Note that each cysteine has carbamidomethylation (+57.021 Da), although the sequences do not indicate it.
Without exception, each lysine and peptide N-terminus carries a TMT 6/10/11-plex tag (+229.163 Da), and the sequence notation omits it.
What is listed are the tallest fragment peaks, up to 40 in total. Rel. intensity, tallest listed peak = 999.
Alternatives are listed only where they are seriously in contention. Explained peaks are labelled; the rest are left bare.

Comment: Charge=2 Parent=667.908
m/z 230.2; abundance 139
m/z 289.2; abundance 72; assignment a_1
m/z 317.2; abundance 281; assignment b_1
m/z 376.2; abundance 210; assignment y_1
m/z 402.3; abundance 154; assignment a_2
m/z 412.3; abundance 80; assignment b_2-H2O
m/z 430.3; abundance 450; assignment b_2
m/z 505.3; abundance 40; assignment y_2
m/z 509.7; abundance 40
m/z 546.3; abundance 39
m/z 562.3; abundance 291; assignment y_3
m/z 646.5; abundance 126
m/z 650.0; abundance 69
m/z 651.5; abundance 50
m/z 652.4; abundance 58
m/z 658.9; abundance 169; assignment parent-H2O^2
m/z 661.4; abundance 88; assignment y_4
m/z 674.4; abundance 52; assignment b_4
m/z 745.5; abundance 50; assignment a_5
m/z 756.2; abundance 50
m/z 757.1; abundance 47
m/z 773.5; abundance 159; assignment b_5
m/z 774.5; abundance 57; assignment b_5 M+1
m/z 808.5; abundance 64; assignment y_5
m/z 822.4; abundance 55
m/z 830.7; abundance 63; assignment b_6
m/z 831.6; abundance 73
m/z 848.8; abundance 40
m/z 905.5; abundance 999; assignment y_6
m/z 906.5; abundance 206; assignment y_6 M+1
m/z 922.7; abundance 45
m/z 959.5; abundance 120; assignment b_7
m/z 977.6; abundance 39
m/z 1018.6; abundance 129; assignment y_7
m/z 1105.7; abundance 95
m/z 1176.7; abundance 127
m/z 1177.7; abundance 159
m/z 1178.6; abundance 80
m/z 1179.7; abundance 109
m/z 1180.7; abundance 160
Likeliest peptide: SLPFVGEK [firm]
Modified residues: only the fixed ones; Monoisotopic mass: 1333.8011 Da; Matched intensity: 70%; Bonds covered: 7 of 7; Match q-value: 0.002; Peptide ends: one end was not made by the enzyme; Order taken from the database: none

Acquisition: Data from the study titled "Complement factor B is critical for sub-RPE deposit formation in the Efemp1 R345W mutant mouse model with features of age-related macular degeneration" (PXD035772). The sample was obtained from Mus musculus. The peptides come from proteins digested with trypsin. Mass spectrometer Orbitrap Fusion Lumos, fragmentation CID. Fragment masses are of low resolution, good to about 0.5 m/z.